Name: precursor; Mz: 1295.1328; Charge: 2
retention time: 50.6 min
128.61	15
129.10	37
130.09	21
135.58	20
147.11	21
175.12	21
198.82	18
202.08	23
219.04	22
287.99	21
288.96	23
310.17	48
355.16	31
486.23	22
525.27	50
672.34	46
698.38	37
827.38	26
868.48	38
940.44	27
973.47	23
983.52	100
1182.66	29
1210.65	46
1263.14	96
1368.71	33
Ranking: {"DVDRIVGLDQVTGM[Oxidation]TETAFGSAYK": "strong"}
Formula: C111H177N29O40S
Theoretical neutral mass: 2588.2428 Da
Error: +3.2 ppm
Backbone bonds with an ion: 11 of 23
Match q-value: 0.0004
Protein match: Myosin-10 (Myh10, Q61879)
Position in protein: 621-644
Protein's organism: Mus musculus
Precursor neutral mass: 2588.251 Da
Peak identities: 129.10: y1-H2O; 130.09: y1-NH3; 147.11: y1; 310.17: y2; 486.23: b4; 525.27: y5; 672.34: y6; 698.38: b6; 827.38: y8-NH3; 868.48: b8; 973.47: y9; 983.52: b9; 1210.65: b11; 1368.71: b13

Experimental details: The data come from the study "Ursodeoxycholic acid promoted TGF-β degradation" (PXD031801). Sample species: Mus musculus. Digestion enzyme: trypsin. Acquisition: HCD on Orbitrap Fusion Lumos.